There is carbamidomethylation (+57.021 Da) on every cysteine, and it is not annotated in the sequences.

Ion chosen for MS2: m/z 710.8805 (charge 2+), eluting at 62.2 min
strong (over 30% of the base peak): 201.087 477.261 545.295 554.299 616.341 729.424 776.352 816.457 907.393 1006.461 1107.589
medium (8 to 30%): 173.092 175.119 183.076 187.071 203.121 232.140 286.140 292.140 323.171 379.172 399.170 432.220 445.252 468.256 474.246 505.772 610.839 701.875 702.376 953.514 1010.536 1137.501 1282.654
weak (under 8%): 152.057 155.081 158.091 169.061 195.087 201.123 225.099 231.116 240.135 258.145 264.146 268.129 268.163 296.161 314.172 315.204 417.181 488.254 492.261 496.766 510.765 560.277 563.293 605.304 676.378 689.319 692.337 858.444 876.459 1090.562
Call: EALPGHSIAIAEGR (99%)
Mods: none; Chemical formula: C61H101N19O20; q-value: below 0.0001; Taxon: Ruegeria pomeroyi; Stretches of unproven order: E1-A2, A11-E12
Peak identities: internal PG at 155.081 | y1-NH3 at 158.091 | a2 at 173.092 | y1 at 175.119 | b2-H2O at 183.076 | internal GH at 195.087 | b2 at 201.087 | internal SI at 201.123 | internal HS at 225.099 | y2 at 232.140 | internal LPG at 268.163 | internal PGH at 292.140 | b3-H2O at 296.161 | b3 at 314.172 | internal PGHS at 379.172 | y4 at 432.220 | y9-H2O^2 at 468.256 | y9^2 at 477.261 | y10-H2O^2 at 496.766 | y10^2 at 505.772 | y11^2 at 554.299 | internal PGHSIA at 563.293 | b6 at 605.304 | y12^2 at 610.839 | y6 at 616.341 | b7 at 692.337 | prec-H2O^2 at 701.875 | prec-H2O^2 13C at 702.376 | y7 at 729.424 | y8 at 816.457 | b9-H2O at 858.444 | b9 at 876.459 | y9 at 953.514 | y10 at 1010.536 | y11-NH3 at 1090.562 | y11 at 1107.589
Probable second peptide in the scan: EGVMVMSEDQAAR (2+), giving b2 at 187.071 | b3 at 286.140 | b4 at 417.181 | y4 at 445.252 | y5 at 560.277 | y6 at 689.319 | y7 at 776.352 | y8 at 907.393 | y9 at 1006.461 | y10 at 1137.501

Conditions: The study's record names Alteromonas macleodii and Ruegeria pomeroyi DSS-3. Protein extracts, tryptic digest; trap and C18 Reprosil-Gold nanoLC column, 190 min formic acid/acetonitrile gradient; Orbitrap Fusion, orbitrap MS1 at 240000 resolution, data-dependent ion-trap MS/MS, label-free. Recorded for this sample: strain: DSS-3; material: cells; medium: glucose + acetate. Protease for the digest: trypsin. The peptides were measured on Orbitrap Fusion.